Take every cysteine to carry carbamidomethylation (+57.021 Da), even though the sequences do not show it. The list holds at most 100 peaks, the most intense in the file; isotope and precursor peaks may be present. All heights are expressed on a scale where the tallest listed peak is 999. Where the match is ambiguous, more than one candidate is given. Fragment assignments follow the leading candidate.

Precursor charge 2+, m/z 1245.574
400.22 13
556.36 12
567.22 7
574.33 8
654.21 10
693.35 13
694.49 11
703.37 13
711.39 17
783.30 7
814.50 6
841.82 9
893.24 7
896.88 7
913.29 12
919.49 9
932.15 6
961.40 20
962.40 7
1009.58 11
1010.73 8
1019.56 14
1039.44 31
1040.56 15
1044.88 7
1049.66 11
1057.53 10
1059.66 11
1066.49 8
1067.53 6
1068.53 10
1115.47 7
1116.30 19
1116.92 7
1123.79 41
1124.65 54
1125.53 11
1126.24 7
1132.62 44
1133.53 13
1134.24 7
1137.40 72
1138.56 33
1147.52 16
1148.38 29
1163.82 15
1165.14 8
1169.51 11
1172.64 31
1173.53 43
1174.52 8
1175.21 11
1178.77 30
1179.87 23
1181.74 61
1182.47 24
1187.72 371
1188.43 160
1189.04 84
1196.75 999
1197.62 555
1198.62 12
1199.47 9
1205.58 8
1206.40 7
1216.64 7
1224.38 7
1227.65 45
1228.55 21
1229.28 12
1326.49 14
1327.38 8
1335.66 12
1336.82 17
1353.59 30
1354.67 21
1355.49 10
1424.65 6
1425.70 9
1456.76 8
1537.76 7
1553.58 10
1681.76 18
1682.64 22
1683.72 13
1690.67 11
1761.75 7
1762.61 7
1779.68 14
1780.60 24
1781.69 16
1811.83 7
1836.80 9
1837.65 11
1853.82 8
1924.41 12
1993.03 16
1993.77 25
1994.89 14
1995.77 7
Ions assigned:
1682.64  y14
1173.53  y20^2+
1172.64  b21^2+
1039.44  y9-H3PO4
1681.76  y15-H3PO4
1124.65  y20-H3PO4^2+
1123.79  b21-H3PO4^2+
1196.75  precursor-H3PO4^2+
1040.56  y9-H3PO4 13C
1683.72  y14 13C
Possible identities:
1) GSPIVQEPEEASEPKEESS(ph)PRK [45%]
2) GSPIVQEPEEAS(ph)EPKEESSPRK [40%]
3) GSPIVQEPEEASEPKEES(ph)SPRK [10%]
The peaks do not settle the modification site.
Source protein: Ankyrin-2 (Ank2, Q8C8R3)
Taxon: Mus musculus

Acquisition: Source species: Mus musculus. The sample: material: hippocampus; time: 9 months of age; extract: TiO2-enriched phosphopeptides. Proteins were cut into peptides with trypsin. The fragmentation method was CID, and the measurements were made on LTQ Orbitrap Elite. MS2 resolution: low (0.5 m/z tolerance).